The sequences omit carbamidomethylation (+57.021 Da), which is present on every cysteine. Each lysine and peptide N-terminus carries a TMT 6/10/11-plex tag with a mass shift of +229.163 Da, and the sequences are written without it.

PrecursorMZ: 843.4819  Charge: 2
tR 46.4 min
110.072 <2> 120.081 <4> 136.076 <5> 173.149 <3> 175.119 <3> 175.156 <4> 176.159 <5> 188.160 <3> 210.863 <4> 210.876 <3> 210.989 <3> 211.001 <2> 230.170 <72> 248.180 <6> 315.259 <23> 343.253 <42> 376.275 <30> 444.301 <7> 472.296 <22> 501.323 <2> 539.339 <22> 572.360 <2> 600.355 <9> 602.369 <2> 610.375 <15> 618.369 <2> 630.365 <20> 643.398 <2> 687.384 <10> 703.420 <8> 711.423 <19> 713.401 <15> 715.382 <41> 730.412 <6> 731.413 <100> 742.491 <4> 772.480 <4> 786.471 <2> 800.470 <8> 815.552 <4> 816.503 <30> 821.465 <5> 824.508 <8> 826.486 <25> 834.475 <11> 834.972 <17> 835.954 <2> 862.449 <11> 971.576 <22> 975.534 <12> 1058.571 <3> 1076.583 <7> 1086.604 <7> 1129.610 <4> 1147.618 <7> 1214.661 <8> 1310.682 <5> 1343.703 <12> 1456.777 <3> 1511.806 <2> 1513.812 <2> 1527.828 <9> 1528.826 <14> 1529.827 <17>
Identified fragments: 120.081 [imm. F], 136.076 [imm. Y], 230.170 [tag ion], 315.259 [a1+], 343.253 [b1+], 376.275 [y1+], 444.301 [a2+], 472.296 [b2+], 539.339 [y2+], 572.360 [a3+], 600.355 [b3+], 610.375 [y3+], 687.384 [a4+], 711.423 [y4+], 715.382 [b4+], 824.508 [y5+], 834.475 [prec-H2O++], 834.972 [prec-NH3++], 862.449 [b5+], 971.576 [y6+], 975.534 [b6+], 1058.571 [b7-H2O+], 1076.583 [b7+], 1086.604 [y7+], 1129.610 [b8-H2O+], 1147.618 [b8+], 1214.661 [y8+], 1310.682 [b9+], 1343.703 [y9+]
Shortlist:
1. IEQDFLTAYK [99%]
PTMs: only the fixed ones; Chemical formula: C73[13C]8H126N14[15N]2O22; Matched intensity: 58%; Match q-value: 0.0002; Neutral mass: 1684.949 Da

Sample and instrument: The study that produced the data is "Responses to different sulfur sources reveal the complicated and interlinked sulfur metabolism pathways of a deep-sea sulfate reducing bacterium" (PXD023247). Taxonomy: Oceanidesulfovibrio marinus. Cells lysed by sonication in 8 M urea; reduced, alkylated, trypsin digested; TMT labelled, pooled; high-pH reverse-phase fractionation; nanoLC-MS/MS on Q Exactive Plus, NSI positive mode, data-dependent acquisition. The sample: run type: fraction series; strain: CS1; material: cells. The digesting enzyme was trypsin. The spectra come from Q Exactive Plus, and fragmentation was by HCD.